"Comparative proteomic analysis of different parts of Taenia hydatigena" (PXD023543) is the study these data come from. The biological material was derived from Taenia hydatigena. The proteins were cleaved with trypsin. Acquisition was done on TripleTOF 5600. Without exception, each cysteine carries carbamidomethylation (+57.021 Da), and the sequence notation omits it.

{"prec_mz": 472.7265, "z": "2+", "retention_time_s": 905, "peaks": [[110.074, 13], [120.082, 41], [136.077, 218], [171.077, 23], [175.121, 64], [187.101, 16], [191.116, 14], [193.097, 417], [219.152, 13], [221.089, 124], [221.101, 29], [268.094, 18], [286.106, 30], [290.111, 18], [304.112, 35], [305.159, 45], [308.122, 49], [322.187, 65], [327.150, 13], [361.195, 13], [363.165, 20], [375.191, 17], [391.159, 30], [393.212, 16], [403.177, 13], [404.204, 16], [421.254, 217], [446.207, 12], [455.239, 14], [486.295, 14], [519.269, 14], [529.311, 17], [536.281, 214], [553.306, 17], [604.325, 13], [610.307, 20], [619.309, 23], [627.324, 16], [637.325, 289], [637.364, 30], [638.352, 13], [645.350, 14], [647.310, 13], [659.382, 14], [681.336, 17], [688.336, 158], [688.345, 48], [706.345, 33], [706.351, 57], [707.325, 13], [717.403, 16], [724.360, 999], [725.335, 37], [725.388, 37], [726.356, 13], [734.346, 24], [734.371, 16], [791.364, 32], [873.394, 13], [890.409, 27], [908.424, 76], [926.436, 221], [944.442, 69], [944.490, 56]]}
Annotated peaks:
120.082	immonium F
136.077	immonium Y
175.121	y1
193.097	a2
221.089	b2
290.111	b3-18
304.112	int. STD
305.159	y2-17
308.122	b3
322.187	y2
391.159	b4-18
421.254	y3
536.281	y4
619.309	y5-18
637.325	y5
706.351	y6-18
707.325	y6-17
724.360	y6
944.442	parent
Ranked matches:
  GYSTDVFR: 99%
PTMs: none | Elemental formula: C42H61N11O14 | Calculated mass: 943.4399 Da | Share of listed intensity explained: 70% | Cleavages seen: 6 of 7 | Protein match: Paramyosin (TASK_LOCUS8667, A0A0R3WD41) | Order not shown by the fragments: G1-Y2